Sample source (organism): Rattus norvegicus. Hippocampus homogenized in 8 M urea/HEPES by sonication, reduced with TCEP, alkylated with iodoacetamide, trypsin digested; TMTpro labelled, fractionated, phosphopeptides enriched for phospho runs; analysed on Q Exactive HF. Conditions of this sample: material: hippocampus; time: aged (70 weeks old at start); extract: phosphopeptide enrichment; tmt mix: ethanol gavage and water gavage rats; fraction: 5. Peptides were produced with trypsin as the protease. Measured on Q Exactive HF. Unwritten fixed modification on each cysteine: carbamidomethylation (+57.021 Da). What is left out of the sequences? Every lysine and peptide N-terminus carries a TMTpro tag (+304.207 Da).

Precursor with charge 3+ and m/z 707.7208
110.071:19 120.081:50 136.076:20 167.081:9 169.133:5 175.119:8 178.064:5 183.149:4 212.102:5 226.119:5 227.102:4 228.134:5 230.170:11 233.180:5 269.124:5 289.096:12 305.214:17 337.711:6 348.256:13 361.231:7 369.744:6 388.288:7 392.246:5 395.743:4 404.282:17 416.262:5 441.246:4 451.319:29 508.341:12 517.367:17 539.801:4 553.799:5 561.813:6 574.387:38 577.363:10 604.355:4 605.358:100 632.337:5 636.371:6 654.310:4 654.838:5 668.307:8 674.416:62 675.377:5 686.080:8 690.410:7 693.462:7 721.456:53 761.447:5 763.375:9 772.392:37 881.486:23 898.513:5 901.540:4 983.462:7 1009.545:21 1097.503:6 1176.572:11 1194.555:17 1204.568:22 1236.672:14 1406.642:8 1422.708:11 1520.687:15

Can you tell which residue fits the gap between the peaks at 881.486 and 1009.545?
The difference is 128.059, which corresponds to glutamine (Q), residue mass 128.059.

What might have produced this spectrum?
VLGFCQLNLPS(ph)GK
ID confidence: secure
Not ruled out: none found

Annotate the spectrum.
{"451.319": "y(1)", "508.341": "y(2)", "772.392": "y(4)", "404.282": "b(1)", "517.367": "b(2)", "574.387": "b(3)", "721.456": "b(4)", "881.486": "b(5)", "1009.545": "b(6)", "1236.672": "b(8)", "577.363": "y(3)-H3PO4", "674.416": "y(4)-H3PO4", "337.711": "y(4)-H3PO4²⁺", "901.540": "y(6)-H3PO4", "693.462": "a(4)", "228.134": "internal-LN", "289.096": "internal-CQ", "120.081": "immonium F", "305.214": "cleaved tag"}

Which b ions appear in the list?
b1, b2, b3, b4, b5, b6 and b8.

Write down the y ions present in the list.
y1, y2 and y4.

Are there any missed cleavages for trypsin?
No missed sites.

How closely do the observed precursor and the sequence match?
The m/z calculates to 707.7190, so the error is +2.6 ppm.